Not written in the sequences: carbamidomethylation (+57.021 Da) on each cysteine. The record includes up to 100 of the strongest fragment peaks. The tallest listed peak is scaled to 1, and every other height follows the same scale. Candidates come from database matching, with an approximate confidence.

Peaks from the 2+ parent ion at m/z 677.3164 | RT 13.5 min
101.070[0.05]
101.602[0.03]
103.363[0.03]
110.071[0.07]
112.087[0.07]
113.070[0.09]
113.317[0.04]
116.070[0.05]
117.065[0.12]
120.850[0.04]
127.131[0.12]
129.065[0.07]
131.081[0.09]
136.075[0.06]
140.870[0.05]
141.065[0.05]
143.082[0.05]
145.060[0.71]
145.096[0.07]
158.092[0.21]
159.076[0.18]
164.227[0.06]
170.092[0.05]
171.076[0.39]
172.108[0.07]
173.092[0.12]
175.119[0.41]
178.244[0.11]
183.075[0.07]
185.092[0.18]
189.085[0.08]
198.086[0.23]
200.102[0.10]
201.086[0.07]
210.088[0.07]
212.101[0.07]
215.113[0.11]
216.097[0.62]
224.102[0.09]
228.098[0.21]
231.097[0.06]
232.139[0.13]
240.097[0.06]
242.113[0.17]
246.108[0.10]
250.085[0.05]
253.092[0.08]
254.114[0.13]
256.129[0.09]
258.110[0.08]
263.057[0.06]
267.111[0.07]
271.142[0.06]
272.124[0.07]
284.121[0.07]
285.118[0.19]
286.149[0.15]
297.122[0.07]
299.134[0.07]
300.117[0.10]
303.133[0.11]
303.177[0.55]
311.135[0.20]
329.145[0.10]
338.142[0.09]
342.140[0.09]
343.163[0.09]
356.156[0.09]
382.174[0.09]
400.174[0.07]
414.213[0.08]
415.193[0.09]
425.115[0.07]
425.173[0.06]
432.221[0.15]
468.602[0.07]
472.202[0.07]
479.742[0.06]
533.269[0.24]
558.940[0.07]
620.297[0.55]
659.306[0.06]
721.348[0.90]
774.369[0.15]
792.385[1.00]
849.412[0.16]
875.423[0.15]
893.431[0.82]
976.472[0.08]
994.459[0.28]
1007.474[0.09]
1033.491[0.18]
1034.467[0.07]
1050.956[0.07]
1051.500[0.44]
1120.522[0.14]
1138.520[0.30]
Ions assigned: int GA-CO at 101.07, imm. R-NH3 at 112.09, a2 at 117.07, int GA at 129.07, int AS-CO at 131.08, int AS-H2O at 141.07, b2 at 145.06, int TA-CO at 145.10, y1-NH3 at 158.09, int AS at 159.08, int TS-H2O at 171.08, int TA at 173.09, y1 at 175.12, int EA-H2O at 183.08, int TS at 189.09, b3-H2O at 198.09, int EA at 201.09, y2-NH3 at 215.11, b3 at 216.10, int SGT-H2O at 228.10, int TE at 231.10, y2 at 232.14, int EAG-H2O at 240.10, int SGT at 246.11, int EAG at 258.11, b4-H2O at 285.12, y3-NH3 at 286.15, b4 at 303.13, y3 at 303.18, b5-H2O at 342.14, y4-H2O at 414.21, y4-NH3 at 415.19, y4 at 432.22, y5 at 533.27, y6 at 620.30, y7 at 721.35, y8-H2O at 774.37, y8 at 792.39, y9-H2O at 875.42, y9 at 893.43, y10-H2O at 976.47, y11-H2O at 1033.49, y11-NH3 at 1034.47, y11 at 1051.50, y12-H2O at 1120.52, y12 at 1138.52
Proposed sequence: SGASGTTATSTEAGR
Confidence: 0.99
Other contenders: nothing close
Formula: C51H88N18O25
Matched intensity: 71%
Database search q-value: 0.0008
Protein's organism: Actinosynnema pretiosum

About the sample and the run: Sample origin: Actinosynnema pretiosum. The study asks which proteins of the ansamitocin P-3 (AP-3) producer Actinosynnema pretiosum bind its own product. Cell lysates were photo-crosslinked with an AP-3-derived diazirine-alkyne probe (QG-YNE) or a control probe lacking AP-3 (dead-YNE), enriched on streptavidin, and compared by TMT 2-plex in three assays with different UV exposure times. Mycelial lysate incubated with probe, UV 365 nm crosslinking, click to biotin-azide, streptavidin enrichment, on-bead trypsin digestion, TMT 126 (dead-YNE) / 127 (QG-YNE) labelling; nanoLC PepMap C18, Orbitrap Fusion Lumos. Digestion of the proteins employed trypsin. Spectra were acquired by HCD fragmentation; the instrument was Orbitrap Fusion Lumos.